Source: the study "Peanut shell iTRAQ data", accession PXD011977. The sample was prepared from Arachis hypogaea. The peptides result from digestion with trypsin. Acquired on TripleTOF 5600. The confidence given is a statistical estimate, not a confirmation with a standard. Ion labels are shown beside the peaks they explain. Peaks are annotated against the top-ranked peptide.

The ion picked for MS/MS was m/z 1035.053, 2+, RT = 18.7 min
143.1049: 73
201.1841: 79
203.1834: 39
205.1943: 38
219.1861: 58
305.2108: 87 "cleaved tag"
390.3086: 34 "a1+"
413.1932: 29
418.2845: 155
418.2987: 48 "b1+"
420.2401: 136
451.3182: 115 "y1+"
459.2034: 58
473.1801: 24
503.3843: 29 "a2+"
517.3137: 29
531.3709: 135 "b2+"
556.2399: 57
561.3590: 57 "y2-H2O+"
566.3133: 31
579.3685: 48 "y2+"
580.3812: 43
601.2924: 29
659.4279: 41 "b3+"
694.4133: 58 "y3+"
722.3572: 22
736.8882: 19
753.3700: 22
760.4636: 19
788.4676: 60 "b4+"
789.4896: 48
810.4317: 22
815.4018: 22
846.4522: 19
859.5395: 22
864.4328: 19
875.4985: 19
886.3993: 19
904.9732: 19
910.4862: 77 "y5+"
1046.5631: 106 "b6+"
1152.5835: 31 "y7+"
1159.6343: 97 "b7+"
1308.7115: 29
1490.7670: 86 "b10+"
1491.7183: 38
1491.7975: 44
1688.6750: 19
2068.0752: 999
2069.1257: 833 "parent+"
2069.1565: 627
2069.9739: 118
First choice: (itraq8)-LIQEEELSEDQK(itraq8)
Match confidence: very high
Chemical formula: C75[13C]14H149N21[15N]2O32
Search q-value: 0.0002
Measured neutral mass: 2068.091 Da
Stretches of unproven order: S8-E9